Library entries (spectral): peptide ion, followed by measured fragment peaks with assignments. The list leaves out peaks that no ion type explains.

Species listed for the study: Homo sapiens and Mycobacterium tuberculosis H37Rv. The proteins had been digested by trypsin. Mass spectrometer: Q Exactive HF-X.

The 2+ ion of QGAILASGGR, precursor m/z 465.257
(101.071, 13) "a1" | (112.087, 7) "R-17 immonium" | (158.092, 11) "a2" | (168.077, 20) "b2-18" | (175.119, 27) "y1" | (186.088, 18) "b2" | (239.114, 15) "b3-18" | (240.098, 10) "b3-17" | (257.124, 27) "b3" | (289.162, 10) "y3"
(352.198, 11) "b4-18" | (353.182, 25) "b4-17" | (370.209, 6) "b4" | (376.194, 34) "y4" | (447.231, 86) "y5" | (456.256, 88) "prec-18(2+)" | (560.315, 100) "y6" | (673.400, 42) "y7" | (744.437, 25) "y8" | (801.459, 15) "y9"
Probability correct: 0.90

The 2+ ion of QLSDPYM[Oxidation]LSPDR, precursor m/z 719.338
(101.071, 16) "a1" | (136.076, 51) "Y immonium" | (175.119, 57) "y1" | (214.155, 51) "a2" | (224.139, 14) "b2-18" | (225.123, 19) "b2-17" | (242.150, 31) "b2" | (311.171, 9) "b3-18" | (387.198, 23) "y3" | (408.158, 13) "internal PYM[Oxidation]"
(426.197, 56) "b4-18" | (465.735, 15) "y8-64(2+)" | (474.230, 36) "y4" | (497.737, 55) "y8(2+)" | (587.313, 32) "y5" | (670.351, 13) "y6-64" | (710.331, 31) "prec-18(2+)" | (734.351, 34) "y6" | (930.466, 100) "y8-64" | (994.467, 90) "y8"
(1132.526, 42) "y10-64" | (1196.523, 43) "y10"
Probability correct: 0.99